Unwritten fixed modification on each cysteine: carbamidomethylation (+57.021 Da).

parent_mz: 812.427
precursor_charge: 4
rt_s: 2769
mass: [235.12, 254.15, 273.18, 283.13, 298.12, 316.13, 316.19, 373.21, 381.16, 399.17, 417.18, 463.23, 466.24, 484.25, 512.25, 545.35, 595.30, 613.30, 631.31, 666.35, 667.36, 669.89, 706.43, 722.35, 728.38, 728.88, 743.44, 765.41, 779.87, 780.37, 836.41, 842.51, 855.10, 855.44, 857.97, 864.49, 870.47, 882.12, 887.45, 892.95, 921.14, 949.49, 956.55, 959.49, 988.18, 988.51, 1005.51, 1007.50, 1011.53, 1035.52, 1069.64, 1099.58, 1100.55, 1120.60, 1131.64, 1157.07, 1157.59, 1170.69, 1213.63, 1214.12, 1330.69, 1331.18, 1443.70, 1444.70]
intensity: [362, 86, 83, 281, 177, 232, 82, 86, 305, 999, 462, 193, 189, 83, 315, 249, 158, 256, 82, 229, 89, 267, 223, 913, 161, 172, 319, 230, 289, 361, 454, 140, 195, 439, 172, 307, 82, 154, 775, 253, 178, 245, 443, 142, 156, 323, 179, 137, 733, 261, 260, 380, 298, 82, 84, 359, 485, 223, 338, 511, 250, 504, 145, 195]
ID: TIASLTPHLDKGDILIDGGNTYYQDTIRR [0.99]
Mods: none; Bond coverage: 15 of 28; Measured neutral mass: 3245.679 Da; Order taken from the database: T1-I2, A3-S4, G12-D13, G18-D25, T26-R29
Annotated peaks: 273.18 [y4++]; 373.21 [b4]; 463.23 [internal-PHLD]; 545.35 [y4]; 666.35 [b13-H2O++]; 722.35 [y12++]; 779.87 [y13++]; 780.37 [y13++ iso1]; 836.41 [y14++]; 855.10 [y22+++]; 855.44 [y22+++ iso1]; 887.45 [y23+++]; 892.95 [y15++]; 921.14 [y24+++]; 949.49 [y16++]; 1011.53 [y27+++]; 1035.52 [y18++]; 1099.58 [y19++]; 1157.07 [y20++]; 1213.63 [y21++]; 1330.69 [y23++]; 1331.18 [y23++ iso1]; 1443.70 [y12]; 1444.70 [y12 iso1]

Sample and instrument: Protease for the digest: trypsin. Instrument: Q Exactive HF (fragmentation by HCD).